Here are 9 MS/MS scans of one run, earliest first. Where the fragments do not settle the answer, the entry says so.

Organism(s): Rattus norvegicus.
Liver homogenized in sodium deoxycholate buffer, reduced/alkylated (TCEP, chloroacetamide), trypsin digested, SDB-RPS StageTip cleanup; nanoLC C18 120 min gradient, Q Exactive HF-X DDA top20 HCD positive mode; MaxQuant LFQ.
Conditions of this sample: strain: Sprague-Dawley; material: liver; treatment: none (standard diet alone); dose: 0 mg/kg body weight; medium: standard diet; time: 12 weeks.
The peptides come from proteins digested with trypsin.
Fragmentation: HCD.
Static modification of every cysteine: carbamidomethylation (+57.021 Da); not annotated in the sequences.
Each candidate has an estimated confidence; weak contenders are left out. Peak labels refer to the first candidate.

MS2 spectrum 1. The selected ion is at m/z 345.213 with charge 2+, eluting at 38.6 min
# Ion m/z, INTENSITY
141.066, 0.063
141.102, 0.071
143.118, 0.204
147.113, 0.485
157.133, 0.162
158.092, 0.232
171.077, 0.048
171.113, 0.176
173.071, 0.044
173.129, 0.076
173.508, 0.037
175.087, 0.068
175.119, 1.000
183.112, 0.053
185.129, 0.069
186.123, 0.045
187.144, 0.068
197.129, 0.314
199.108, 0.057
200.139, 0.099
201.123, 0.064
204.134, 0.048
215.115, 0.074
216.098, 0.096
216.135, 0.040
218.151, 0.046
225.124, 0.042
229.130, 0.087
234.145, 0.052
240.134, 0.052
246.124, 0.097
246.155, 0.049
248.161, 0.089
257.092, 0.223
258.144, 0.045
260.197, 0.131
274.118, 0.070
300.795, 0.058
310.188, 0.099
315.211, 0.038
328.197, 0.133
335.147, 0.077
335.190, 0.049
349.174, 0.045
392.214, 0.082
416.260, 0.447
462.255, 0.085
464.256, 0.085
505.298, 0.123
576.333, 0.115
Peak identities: y1 = 147.113, a2 = 157.133, b2 = 185.129, y2 = 248.161, y3 = 335.190, y4 = 392.214, y5 = 505.298, y6 = 576.333
Putative peptide: LAIGSTK, more likely than not, 80% or AIVATSK, less likely, 10%
Observed mass: 688.411 Da

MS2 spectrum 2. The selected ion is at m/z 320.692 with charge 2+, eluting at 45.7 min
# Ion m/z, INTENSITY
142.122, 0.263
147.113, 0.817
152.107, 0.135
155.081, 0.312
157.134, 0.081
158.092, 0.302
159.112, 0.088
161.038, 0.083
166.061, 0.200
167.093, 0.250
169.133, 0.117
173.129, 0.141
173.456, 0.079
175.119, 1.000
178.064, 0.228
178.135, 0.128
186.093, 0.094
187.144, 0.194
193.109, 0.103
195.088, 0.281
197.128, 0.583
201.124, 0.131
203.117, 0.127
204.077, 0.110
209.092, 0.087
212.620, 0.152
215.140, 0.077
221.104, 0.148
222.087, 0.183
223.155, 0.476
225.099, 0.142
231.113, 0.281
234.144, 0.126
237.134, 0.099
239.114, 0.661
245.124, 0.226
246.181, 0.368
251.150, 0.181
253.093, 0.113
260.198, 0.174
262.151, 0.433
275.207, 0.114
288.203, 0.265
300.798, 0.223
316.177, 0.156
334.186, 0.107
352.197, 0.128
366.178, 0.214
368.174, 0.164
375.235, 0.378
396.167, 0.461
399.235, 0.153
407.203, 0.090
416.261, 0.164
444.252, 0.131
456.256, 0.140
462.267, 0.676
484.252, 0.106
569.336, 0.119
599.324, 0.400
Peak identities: nothing assigned
Putative peptide: unassigned
Observed mass: 639.369 Da

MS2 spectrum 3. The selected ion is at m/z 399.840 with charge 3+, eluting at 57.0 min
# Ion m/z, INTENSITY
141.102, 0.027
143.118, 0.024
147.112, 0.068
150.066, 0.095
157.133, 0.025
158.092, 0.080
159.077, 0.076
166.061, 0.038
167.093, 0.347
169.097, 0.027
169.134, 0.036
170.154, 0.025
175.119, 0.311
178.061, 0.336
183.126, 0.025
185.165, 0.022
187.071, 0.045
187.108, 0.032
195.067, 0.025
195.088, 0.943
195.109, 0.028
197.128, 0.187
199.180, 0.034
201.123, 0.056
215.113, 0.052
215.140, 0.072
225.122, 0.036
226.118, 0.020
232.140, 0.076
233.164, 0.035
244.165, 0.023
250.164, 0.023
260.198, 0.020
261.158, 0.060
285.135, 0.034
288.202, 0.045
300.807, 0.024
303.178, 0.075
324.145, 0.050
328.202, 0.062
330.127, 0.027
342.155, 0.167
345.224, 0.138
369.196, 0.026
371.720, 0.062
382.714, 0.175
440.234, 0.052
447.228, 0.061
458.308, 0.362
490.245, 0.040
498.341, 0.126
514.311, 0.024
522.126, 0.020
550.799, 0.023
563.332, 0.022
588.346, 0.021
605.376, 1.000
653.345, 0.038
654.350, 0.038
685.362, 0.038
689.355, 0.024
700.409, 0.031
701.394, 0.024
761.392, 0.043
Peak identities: nothing assigned
Putative peptide: no confident match
Observed mass: 1196.498 Da

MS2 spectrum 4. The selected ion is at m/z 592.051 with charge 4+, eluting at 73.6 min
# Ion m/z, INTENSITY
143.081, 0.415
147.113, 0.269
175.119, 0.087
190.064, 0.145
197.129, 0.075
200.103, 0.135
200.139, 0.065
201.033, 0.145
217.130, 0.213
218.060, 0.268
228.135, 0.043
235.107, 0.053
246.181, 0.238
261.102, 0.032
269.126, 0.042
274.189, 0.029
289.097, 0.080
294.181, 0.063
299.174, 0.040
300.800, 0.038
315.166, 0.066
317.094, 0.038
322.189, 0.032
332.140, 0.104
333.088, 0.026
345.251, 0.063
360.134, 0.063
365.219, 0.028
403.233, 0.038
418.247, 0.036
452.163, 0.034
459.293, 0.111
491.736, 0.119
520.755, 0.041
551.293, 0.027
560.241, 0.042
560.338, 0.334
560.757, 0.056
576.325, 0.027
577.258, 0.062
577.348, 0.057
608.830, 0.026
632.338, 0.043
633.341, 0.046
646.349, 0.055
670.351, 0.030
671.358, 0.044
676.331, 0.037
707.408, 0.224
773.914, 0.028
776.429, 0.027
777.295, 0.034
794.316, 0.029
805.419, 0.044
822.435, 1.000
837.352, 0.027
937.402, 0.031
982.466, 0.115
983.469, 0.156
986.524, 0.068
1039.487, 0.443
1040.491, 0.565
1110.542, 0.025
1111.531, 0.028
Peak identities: nothing assigned
Putative peptide: no peptide assigned
Observed mass: 2364.175 Da
Some peaks fit a peptide that may have been co-isolated: AAGCDFTNVVK (2+, m/z 591.29): b2 = 143.081, y1 = 147.113, b3 = 200.103, y2 = 246.181, y3 = 345.251, b4 = 360.134, y4 = 459.293, y5 = 560.338, y6 = 707.408, y7 = 822.435, y8 = 982.466, y9 = 1039.487

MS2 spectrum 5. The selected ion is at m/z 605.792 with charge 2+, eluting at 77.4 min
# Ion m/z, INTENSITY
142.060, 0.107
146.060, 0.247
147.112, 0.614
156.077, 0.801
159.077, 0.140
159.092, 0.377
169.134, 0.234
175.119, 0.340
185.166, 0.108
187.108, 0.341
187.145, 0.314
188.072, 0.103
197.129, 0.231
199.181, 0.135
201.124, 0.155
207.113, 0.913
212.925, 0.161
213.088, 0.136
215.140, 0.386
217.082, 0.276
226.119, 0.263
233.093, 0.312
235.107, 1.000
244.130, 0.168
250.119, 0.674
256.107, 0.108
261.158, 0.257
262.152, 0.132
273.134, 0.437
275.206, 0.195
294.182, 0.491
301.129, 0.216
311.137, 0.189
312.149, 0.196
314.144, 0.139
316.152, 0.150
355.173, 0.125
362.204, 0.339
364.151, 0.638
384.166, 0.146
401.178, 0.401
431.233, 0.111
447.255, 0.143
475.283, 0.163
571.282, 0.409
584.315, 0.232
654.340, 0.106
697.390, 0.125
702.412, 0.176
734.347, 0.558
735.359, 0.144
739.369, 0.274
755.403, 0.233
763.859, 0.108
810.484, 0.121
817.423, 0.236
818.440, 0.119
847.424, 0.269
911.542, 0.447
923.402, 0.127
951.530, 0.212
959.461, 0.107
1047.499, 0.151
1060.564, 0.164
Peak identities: nothing assigned
Putative peptide: not identified
Observed mass: 1209.569 Da

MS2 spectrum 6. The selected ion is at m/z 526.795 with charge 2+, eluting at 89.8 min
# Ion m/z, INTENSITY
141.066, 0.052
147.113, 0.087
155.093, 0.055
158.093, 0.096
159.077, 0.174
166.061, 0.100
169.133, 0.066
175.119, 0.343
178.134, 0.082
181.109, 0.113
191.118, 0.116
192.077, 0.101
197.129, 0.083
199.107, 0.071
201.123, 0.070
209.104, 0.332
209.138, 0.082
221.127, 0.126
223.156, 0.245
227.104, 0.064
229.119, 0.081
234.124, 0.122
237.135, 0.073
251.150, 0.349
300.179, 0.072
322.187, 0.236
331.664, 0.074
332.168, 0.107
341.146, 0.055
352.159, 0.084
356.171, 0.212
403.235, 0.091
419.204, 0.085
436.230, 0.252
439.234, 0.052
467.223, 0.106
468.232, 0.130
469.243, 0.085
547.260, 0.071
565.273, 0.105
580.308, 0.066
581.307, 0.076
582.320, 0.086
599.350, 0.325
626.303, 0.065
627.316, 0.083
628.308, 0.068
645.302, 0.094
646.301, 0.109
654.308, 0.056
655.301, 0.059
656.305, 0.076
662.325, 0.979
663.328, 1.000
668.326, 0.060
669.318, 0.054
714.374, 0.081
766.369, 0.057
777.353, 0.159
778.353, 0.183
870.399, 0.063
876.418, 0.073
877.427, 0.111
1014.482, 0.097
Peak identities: nothing assigned
Putative peptide: unassigned
Observed mass: 1051.575 Da

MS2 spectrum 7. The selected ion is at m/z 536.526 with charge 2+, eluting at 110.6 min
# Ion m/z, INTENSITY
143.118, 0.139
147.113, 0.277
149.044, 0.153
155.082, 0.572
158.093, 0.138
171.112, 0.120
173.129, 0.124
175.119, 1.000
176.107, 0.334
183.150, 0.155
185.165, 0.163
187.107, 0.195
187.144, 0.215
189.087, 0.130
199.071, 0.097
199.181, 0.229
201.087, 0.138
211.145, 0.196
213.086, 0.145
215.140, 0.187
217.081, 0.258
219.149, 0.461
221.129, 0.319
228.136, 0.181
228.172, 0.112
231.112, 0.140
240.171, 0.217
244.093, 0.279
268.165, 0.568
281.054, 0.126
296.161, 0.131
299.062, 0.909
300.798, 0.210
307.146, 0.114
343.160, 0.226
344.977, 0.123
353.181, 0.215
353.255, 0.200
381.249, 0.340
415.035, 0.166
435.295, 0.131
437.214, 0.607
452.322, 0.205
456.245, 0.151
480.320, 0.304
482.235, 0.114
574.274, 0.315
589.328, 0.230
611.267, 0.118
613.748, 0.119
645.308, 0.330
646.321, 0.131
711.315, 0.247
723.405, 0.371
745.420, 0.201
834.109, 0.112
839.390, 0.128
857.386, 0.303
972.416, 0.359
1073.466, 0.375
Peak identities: nothing assigned
Putative peptide: no peptide assigned
Observed mass: 1071.037 Da

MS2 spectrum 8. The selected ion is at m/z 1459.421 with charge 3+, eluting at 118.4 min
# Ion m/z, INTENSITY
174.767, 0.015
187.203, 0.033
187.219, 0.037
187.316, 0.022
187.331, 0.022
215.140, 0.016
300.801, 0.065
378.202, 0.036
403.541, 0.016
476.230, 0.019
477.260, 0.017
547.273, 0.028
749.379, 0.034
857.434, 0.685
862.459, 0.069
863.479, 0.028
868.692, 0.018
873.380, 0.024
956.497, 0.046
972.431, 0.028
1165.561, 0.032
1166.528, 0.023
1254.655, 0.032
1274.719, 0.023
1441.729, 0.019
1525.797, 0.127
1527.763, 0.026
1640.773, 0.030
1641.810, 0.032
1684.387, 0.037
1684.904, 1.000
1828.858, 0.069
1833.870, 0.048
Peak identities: nothing assigned
Putative peptide: no confident match
Observed mass: 4375.241 Da

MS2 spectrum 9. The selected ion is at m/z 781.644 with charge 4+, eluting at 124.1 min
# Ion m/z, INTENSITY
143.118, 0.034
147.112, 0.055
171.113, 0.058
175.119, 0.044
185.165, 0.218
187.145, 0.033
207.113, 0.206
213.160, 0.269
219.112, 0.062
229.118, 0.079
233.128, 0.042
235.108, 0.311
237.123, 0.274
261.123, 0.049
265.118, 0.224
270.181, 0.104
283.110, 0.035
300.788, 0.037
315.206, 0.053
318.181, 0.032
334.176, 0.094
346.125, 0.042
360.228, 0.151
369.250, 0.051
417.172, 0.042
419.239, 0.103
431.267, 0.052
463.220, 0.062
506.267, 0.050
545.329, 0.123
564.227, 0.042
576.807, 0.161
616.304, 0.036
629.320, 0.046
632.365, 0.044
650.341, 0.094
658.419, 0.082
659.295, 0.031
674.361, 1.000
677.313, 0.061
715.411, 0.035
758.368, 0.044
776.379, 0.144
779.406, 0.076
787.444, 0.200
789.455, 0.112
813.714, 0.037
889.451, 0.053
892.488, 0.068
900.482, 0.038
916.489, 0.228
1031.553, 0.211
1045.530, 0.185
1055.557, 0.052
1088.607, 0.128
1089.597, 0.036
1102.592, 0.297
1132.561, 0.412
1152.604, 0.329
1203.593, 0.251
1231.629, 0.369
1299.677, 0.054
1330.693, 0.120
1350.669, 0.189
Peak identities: nothing assigned
Putative peptide: no peptide assigned
Observed mass: 3122.547 Da
Some peaks fit a peptide that may have been co-isolated: TYFPYLM(+15.99)ATLTAR (2+, m/z 782.40): y1 = 175.119, b2 = 265.118, y7 = 779.406, y8 = 892.488, y9 = 1055.557, y10 = 1152.604, y11 = 1299.677